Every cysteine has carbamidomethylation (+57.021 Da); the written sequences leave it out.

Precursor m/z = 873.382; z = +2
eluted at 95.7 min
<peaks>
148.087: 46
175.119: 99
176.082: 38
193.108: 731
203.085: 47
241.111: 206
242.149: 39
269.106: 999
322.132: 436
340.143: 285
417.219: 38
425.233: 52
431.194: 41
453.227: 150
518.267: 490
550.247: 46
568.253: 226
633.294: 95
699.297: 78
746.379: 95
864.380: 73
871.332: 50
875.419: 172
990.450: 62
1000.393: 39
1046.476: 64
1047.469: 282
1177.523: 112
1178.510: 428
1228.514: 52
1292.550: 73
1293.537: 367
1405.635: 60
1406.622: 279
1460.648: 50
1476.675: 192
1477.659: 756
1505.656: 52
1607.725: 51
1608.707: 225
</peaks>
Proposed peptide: HMALDMGN[+0.9840]EIDTQNR 0.99
Modifications: deamidation on N8
Elemental formula: C69H112N22O27S2
Calculated monoisotopic mass: 1744.7509 Da
Matched intensity: 79%
Cleavages seen: 13 of 14
Neutral mass: 1744.749 Da
Residues the ladder does not order: Q13-N14
Peak labels:
<peaks>
148.087: 46 unassigned
175.119: 99 y1
176.082: 38 unassigned
193.108: 731 unassigned
203.085: 47 MA internal
241.111: 206 a2
242.149: 39 unassigned
269.106: 999 b2
322.132: 436 b3-H2O
340.143: 285 b3
417.219: 38 y3
425.233: 52 a4
431.194: 41 MALD internal
453.227: 150 b4
518.267: 490 y4
550.247: 46 b5-H2O
568.253: 226 b5
633.294: 95 y5
699.297: 78 b6
746.379: 95 y6
864.380: 73 prec-H2O(2+)
871.332: 50 unassigned
875.419: 172 y7
990.450: 62 y8
1000.393: 39 b9
1046.476: 64 unassigned
1047.469: 282 y9
1177.523: 112 unassigned
1178.510: 428 y10
1228.514: 52 unassigned
1292.550: 73 unassigned
1293.537: 367 y11
1405.635: 60 unassigned
1406.622: 279 y12
1460.648: 50 unassigned
1476.675: 192 unassigned
1477.659: 756 y13
1505.656: 52 unassigned
1607.725: 51 unassigned
1608.707: 225 y14
</peaks>

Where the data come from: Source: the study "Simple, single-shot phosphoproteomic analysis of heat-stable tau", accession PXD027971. The study covers Macaca mulatta and Rattus norvegicus. Sample details: material: dorsolateral prefrontal cortex; time: 25.3 years of age; age group: aged; extract: heat-stable fraction, total lysate (unenriched). Proteins were proteolysed with trypsin. Acquisition was done on Q Exactive.